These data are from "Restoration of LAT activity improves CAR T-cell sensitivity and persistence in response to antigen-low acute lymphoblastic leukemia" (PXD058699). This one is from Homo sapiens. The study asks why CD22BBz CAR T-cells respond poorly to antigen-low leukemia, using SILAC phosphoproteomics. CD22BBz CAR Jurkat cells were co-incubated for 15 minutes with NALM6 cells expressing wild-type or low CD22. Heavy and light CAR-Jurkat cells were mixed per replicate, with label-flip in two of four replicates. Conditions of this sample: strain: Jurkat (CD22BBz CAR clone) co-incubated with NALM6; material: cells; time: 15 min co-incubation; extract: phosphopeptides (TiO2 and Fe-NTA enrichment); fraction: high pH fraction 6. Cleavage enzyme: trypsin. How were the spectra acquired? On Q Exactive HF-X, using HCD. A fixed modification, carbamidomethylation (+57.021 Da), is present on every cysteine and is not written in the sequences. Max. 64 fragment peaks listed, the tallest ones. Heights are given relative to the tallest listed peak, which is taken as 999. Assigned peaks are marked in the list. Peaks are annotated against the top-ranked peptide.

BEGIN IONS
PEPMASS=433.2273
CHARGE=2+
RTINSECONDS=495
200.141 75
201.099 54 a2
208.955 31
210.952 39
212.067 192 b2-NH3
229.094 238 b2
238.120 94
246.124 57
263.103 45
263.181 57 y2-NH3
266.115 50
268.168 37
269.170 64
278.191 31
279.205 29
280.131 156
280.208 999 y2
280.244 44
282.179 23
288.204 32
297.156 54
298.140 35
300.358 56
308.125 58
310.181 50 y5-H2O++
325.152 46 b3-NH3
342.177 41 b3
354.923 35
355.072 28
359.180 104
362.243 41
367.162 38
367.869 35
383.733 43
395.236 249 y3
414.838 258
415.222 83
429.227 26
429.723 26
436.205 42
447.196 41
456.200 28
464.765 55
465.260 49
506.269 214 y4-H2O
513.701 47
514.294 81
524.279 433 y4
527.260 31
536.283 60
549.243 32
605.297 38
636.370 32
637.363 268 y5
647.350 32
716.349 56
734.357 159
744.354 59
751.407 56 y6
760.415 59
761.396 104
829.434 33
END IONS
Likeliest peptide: NNIEDVR[Label:13C(6)]
Estimated confidence: near certain
Molecular formula: C28[13C]6H58N12O14
Calculated mass: 864.4397 Da
Cleavages seen: 5 of 6
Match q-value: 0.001
Species: Homo sapiens
Stretches of unproven order: V6-R7